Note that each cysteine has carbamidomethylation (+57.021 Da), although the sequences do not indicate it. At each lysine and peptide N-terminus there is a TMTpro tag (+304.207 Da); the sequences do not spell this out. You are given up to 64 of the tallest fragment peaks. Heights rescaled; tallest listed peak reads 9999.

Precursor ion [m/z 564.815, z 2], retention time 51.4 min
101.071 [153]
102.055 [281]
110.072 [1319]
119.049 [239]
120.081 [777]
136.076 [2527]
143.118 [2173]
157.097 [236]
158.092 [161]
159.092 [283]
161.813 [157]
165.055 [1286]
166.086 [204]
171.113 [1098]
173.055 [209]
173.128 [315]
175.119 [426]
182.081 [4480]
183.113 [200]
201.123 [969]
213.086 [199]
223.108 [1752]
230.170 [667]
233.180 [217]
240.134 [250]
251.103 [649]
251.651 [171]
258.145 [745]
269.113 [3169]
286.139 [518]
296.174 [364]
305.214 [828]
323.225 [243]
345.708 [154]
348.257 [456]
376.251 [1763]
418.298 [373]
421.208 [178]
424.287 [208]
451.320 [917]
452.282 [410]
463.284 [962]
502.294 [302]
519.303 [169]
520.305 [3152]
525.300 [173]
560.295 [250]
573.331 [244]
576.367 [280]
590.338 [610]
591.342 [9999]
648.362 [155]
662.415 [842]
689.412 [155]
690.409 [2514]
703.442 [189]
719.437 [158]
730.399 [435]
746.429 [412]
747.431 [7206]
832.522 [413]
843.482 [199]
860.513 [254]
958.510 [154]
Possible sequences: {"ASGAVGLSY": "confident"}
Modified residues: only the fixed ones; Formula: C44[13C]7H82N10[15N]2O16; Explained intensity: 76%; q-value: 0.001; From protein: Isovaleryl-CoA dehydrogenase, mitochondrial (IVD, P26440); Protein positions: 121-129; Species: Homo sapiens; Residues whose order the peaks leave open: none
Assigned peaks:
immonium Y: 136.08
int(AV-28): 143.12
int(VG): 157.10
int(AV): 171.11
int(LS-28): 173.13
y1: 182.08
int(LS-18): 183.11
int(LS): 201.12
int(GLS-18): 240.13
y2-18: 251.10
int(GLS): 258.15
y2: 269.11
whole tag: 305.21
a1: 348.26
b1: 376.25
y4-18: 421.21
b2: 463.28
b3-18: 502.29
b3: 520.31
b4-18: 573.33
b4: 591.34
a5: 662.42
b5: 690.41
a6: 719.44
b6: 747.43
a7: 832.52
b7: 860.51

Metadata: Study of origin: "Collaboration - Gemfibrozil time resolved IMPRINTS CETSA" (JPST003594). The specimen is from Homo sapiens. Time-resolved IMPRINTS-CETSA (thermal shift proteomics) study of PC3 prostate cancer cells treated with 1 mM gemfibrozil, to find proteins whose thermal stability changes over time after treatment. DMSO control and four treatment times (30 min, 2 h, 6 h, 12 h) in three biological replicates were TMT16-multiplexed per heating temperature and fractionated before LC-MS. Sample details: strain: PC3; fraction: 7. The protease used was trypsin. For these measurements the instrument was Q Exactive and fragmentation was done by HCD.